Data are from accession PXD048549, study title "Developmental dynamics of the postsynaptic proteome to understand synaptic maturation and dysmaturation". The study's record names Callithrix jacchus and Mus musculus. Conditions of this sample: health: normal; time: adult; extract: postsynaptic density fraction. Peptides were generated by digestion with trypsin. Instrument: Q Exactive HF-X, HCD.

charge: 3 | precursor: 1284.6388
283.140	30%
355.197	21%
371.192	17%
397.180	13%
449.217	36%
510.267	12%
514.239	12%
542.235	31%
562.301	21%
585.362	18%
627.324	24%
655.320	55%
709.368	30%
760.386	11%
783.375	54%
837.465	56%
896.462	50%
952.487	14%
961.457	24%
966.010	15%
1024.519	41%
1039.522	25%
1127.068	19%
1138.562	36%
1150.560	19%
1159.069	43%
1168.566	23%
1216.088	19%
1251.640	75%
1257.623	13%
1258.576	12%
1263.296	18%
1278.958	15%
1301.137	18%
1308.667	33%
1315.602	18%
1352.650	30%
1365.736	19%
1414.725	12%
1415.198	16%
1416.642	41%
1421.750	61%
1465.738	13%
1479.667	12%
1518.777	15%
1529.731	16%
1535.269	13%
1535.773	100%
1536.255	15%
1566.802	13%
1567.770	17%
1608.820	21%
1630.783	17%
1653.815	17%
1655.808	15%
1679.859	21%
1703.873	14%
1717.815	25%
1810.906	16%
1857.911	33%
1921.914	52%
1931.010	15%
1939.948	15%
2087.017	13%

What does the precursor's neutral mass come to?
3850.895 Da. Working: subtract the proton mass 1.00728 from the m/z, then multiply by 3.

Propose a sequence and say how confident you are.
FQEHLQLQNLGINPANIGFSTLTM[Oxidation]ESDKFIC[Carboxymethyl]IR, probability 0.99

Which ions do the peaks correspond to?
- 449.217: y(3)
- 562.301: y(4)
- 709.368: y(5)
- 837.465: y(6)
- 952.487: y(7)
- 1039.522: y(8)
- 1168.566: y(9)
- 1315.602: y(10)
- 1416.642: y(11)
- 1529.731: y(12)
- 1630.783: y(13)
- 1717.815: y(14)
- 1921.914: y(16)
- 961.457: y(16)^2+
- 1159.069: y(20)^2+
- 1216.088: y(21)^2+
- 1301.137: y(23)^2+
- 1535.269: y(27)^2+
- 542.235: b(4)
- 655.320: b(5)
- 783.375: b(6)
- 896.462: b(7)
- 1024.519: b(8)
- 1138.562: b(9)
- 1251.640: b(10)
- 1308.667: b(11)
- 1421.750: b(12)
- 1703.873: b(15)
- 1931.010: b(17)
- 966.010: b(17)^2+
- 1150.560: y(9)-H2O
- 1352.650: y(11)-CH4SO
- 1465.738: y(12)-CH4SO
- 1653.815: y(14)-CH4SO
- 1857.911: y(16)-CH4SO
- 1127.068: y(20)-CH4SO^2+
- 1518.777: b(13)-NH3
- 514.239: a(4)
- 627.324: a(5)
- 1278.958: parent-NH3^3+
- 283.140: internal NPA
- 397.180: internal NPAN

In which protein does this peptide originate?
Clathrin heavy chain 1 (Cltc, Q68FD5, Mus musculus), residues 9 to 41 (not unique: other genes encoding it, 2).

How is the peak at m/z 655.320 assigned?
That peak, m/z 655.320, is b(5): the first 5 residues (FQEHL), charge 1+.